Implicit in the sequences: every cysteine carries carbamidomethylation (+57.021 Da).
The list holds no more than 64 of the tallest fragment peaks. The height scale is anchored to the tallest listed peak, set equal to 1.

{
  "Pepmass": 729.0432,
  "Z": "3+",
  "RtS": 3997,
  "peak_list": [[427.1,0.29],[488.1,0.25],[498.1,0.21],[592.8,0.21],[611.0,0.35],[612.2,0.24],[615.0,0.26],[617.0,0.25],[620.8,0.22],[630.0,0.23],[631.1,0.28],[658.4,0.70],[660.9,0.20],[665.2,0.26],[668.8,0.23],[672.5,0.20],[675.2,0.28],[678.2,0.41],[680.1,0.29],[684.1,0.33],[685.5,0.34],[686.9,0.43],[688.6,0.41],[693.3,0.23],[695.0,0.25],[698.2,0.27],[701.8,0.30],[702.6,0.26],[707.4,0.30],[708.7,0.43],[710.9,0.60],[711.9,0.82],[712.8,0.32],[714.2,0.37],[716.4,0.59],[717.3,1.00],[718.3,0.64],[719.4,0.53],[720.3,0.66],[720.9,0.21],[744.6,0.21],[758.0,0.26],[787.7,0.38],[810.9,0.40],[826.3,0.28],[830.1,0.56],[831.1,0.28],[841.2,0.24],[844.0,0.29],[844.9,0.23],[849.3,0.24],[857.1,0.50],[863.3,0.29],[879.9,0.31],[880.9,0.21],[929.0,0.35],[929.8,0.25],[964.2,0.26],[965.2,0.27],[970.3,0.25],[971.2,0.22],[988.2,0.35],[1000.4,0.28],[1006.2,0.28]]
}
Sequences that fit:
  GQAAVALTTGEAADVVNEELAR [0.99]
Mods: none
Molecular formula: C91H153N27O35
Monoisotopic mass: 2184.1022 Da
Mass error: +2.5 ppm
Share of listed intensity explained: 30%
Backbone bonds with an ion: 11 of 21
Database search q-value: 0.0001
Precursor neutral mass: 2184.108 Da
Fragment assignments:
- b5+, 427.1
- y4+, 488.1
- b6+, 498.1
- b7+, 611.0
- y5+, 617.0
- y12++, 658.4
- b15++, 678.2
- y13++, 686.9
- b8-NH3+, 695.0
- b8+, 711.9
- b8+ iso1, 712.8
- y15++, 787.7
- y7+, 830.1
- y7+ iso1, 831.1
- b18++, 849.3
- y17++, 879.9
- b20++, 970.3
- y20++, 1000.4

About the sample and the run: Untargeted LC-MS runs of samples labelled Opuntia (prickly pear cactus), in two groups coded E and EndoR that were acquired on different occasions. Proteins were proteolysed with trypsin. Frag. method: CID. Fragments were measured at unit resolution, so match them within 0.5 m/z.